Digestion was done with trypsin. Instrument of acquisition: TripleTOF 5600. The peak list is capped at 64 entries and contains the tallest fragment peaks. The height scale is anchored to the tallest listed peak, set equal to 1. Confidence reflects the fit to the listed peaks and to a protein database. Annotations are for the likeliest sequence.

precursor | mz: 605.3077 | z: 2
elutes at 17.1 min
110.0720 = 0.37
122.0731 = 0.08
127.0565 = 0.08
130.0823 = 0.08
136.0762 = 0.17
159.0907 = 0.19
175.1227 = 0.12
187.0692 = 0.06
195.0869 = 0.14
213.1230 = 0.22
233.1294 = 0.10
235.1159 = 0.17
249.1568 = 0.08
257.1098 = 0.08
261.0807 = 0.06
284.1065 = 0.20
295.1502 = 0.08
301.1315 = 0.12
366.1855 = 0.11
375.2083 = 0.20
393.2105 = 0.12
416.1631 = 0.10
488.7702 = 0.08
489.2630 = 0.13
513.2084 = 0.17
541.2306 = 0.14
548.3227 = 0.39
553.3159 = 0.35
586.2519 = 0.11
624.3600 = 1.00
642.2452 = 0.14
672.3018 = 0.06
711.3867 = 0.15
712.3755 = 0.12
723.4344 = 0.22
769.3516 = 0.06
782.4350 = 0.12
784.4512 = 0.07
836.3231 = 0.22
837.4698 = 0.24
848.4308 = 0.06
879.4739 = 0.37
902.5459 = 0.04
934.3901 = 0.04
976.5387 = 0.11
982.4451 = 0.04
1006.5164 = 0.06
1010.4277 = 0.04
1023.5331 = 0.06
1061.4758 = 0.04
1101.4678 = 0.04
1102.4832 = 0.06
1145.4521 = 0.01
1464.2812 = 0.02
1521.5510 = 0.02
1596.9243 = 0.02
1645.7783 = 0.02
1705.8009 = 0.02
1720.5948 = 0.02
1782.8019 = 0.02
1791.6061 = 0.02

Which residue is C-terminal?
Arginine, R.

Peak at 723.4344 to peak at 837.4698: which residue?
Subtraction gives 114.0354, which matches the residue mass of asparagine (N) (114.0429).

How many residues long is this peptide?
It contains 11 residues.

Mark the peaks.
553.3159 = y5, 624.3600 = y6 +A, 723.4344 = y7 +V, 837.4698 = y8 +N, 1023.5331 = y9 +W, 187.0692 = b2 +GE, 586.2519 = b5 +WNV, 295.1502 = y2-NH3, 366.1855 = y3-NH3, 1006.5164 = y9-NH3, 110.0720 = imm H, 159.0907 = imm W

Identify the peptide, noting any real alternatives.
GEWNVAGIAHR (prob. 0.99)

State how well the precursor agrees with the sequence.
The calculated m/z comes out at 605.3098, for an error of -3.5 ppm.

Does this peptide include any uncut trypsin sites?
No missed cleavages.